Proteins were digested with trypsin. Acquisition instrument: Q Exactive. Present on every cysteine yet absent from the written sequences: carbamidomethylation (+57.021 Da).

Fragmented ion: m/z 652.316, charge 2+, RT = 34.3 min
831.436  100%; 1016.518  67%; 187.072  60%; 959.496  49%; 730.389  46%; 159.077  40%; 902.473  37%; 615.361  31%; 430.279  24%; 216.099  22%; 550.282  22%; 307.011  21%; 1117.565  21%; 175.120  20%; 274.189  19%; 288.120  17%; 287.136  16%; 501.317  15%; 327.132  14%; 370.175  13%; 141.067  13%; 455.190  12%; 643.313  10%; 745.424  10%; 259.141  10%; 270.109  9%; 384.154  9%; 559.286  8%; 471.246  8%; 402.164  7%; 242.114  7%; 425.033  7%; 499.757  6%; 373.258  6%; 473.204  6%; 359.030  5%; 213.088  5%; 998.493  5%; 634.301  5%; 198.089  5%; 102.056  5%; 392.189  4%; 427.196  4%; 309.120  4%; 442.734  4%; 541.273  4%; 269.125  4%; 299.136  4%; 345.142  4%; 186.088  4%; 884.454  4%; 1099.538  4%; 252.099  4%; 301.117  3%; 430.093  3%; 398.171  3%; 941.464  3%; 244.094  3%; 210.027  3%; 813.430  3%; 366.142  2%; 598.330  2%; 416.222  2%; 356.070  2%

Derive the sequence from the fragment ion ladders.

The precursor has m/z 652.316 and charge 2+, which gives a neutral mass of 1302.617 Da.

The y ions, taken from the C-terminus, build up from water plus a proton (19.018):
y1 175.120: +156.102 = R
y2 274.189: +99.069 = V
y3 373.258: +99.069 = V
y4 430.279: +57.021 = G
y5 501.317: +71.038 = A
y6 615.361: +114.044 = N
y7 730.389: +115.028 = D
y8 831.436: +101.047 = T
y9 902.473: +71.037 = A
y10 959.496: +57.023 = G
y11 1016.518: +57.022 = G
y12 1117.565: +101.047 = T
From the last y ion up to MH+: 186.06 = a mass that would fit W, or A + D, or E + G

b ladder, starting at 1.007 for a proton, read from the N-terminus:
b? 187.072: +186.065 = a mass that would fit W, or A + D, or E + G
b? 288.120: +101.048 = T
b? 345.142: +57.022 = G
b? 402.164: +57.022 = G
b? 473.204: +71.040 = A

Combined: <gap 186.065>TGGATDNAGVVR. These steps give only the mass of each gap.

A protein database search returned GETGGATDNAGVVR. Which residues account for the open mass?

GE accounts for the 186.065 gap (calc. 186.064).
Total: 1302.616 Da calculated, 1302.617 Da from the precursor.

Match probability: 0.99
Fragment assignments: 102.056 is Imm-E; 159.077 is a2; 175.120 is y1; 186.088 is int NA; 187.072 is b2; 198.089 is int TGG-H2O; 216.099 is int TGG; 270.109 is b3-H2O; 274.189 is y2; 287.136 is int TGGA; 288.120 is b3; 301.117 is int DNA; 327.132 is b4-H2O; 345.142 is b4; 373.258 is y3; 384.154 is b5-H2O; 402.164 is b5; 416.222 is y8 2+; 430.279 is y4; 442.734 is y9-H2O 2+; 455.190 is b6-H2O; 471.246 is y10-H2O 2+; 473.204 is b6; 499.757 is y11-H2O 2+; 501.317 is y5; 550.282 is y12-H2O 2+; 559.286 is y12 2+; 598.330 is y6-NH3; 615.361 is y6; 643.313 is p-H2O 2+; 730.389 is y7; 813.430 is y8-H2O; 831.436 is y8; 902.473 is y9; 959.496 is y10; 1016.518 is y11; 1117.565 is y12